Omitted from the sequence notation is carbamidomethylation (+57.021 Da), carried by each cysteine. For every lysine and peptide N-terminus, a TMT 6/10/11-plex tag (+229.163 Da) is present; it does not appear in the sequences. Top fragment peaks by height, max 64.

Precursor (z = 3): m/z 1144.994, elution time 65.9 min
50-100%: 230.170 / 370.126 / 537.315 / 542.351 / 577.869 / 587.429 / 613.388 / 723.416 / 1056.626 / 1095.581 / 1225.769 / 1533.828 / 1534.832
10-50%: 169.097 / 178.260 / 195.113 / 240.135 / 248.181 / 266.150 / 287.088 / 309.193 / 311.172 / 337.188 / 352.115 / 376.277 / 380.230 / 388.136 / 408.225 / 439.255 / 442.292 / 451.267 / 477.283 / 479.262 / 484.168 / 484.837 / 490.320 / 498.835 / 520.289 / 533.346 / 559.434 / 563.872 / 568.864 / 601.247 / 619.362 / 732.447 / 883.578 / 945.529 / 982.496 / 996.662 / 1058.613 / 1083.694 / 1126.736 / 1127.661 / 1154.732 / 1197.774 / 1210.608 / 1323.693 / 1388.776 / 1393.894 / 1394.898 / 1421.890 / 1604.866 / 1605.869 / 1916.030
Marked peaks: {"internal PA": 169.097, "internal PP": 195.113, "whole tag": 230.170, "internal PAA": 240.135, "internal PPA": 266.150, "internal PAAA": 311.172, "internal PPAA": 337.188, "internal PPAAA": 408.225, "internal PLLD": 439.255, "b5(2+)": 442.292, "internal PPAAAA": 479.262, "b6-NH3(2+)": 490.320, "b6(2+)": 498.835, "y5-NH3": 520.289, "b7-H2O(2+)": 533.346, "y5": 537.315, "b7(2+)": 542.351, "a1": 559.434, "b8-H2O(2+)": 568.864, "b8(2+)": 577.869, "b1": 587.429, "b9(2+)": 613.388, "y6-NH3": 619.362, "y7": 723.416, "b5": 883.578, "y10": 982.496, "b6": 996.662, "b7": 1083.694, "y11": 1095.581, "a8": 1126.736, "b8": 1154.732, "a9": 1197.774, "y12": 1210.608, "b9": 1225.769, "y13": 1323.693, "a11": 1393.894, "a11 iso1": 1394.898, "b11": 1421.890, "y15": 1533.828, "y15 iso1": 1534.832, "y16": 1604.866, "y16 iso1": 1605.869}
First choice: KPAAGLSAAPVPPAAAAPLLDLGSDSVPPAPR (strong)
Calculated mass: 3431.9546 Da
Matched intensity: 73%
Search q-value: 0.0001
Organism: Cricetulus griseus
Observed mass: 3431.960 Da

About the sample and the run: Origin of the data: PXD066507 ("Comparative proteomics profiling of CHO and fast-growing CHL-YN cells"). The biological material was derived from Cricetulus griseus. RIPA lysis, DTT/iodoacetamide, SP3 cleanup, on-bead trypsin digestion, TMT10plex labelling, pooling, basic reversed-phase fractionation into 24 fractions; nanoLC C18 90 min gradient, Orbitrap Fusion Lumos, data-dependent top-15 HCD MS2. Conditions of this sample: tmt channels: CHO-K1-IgG cells, CHL-YN-IgG cells, lung tissue (triplicates); fraction: 24. For digestion, trypsin was used. The measurements used Orbitrap Fusion Lumos as the mass spectrometer and HCD for fragmentation.